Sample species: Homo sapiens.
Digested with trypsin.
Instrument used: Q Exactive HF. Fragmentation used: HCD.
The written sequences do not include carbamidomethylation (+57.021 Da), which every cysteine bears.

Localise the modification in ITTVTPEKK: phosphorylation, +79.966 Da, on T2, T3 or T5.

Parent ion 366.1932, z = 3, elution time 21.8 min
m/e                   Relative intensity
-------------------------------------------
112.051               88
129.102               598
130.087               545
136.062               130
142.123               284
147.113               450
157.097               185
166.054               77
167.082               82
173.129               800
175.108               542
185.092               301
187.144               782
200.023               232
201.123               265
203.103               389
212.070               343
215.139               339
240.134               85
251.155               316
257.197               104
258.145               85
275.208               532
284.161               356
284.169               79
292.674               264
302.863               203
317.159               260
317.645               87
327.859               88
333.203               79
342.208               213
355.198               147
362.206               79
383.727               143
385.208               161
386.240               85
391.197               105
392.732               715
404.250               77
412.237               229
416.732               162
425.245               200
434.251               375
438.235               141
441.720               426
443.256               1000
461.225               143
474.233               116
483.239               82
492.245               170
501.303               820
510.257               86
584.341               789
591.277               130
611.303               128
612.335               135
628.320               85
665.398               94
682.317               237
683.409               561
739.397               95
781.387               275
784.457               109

Site: T5. Peptide: ITTVT[Phospho]PEKK. The observation of y(6)++ at 391.197, y(5) at 682.317 and y(6) at 781.387 is consistent with T5 and inconsistent with T3. Looking at b(2) at 215.139, y(7)++ at 441.720 and y(6) at 781.387, the match is with T5, not with T2.

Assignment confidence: 0.99
Fragment ions:
- y(1)-H2O, 129.102
- y(1)-NH3, 130.087
- y(1), 147.113
- TV-CO internal, 173.129
- TT-CO internal, 175.108
- TT-H2O internal, 185.092
- a(2), 187.144
- TV internal, 201.123
- TT internal, 203.103
- b(2), 215.139
- EK-H2O internal, 240.134
- y(4)++, 251.155
- y(2)-H2O, 257.197
- EK internal, 258.145
- y(2), 275.208
- y(5)-H3PO4++, 292.674
- y(6)-H3PO4++, 342.208
- PEK internal, 355.198
- y(3)-H2O, 386.240
- y(6)++, 391.197
- y(7)-H3PO4++, 392.732
- y(3), 404.250
- y(7)++, 441.720
- y(8)-H3PO4++, 443.256
- y(8)-H2O++, 483.239
- y(8)++, 492.245
- y(4), 501.303
- y(5)-H3PO4, 584.341
- y(5), 682.317
- y(6)-H3PO4, 683.409
- y(6), 781.387
- y(7)-H3PO4, 784.457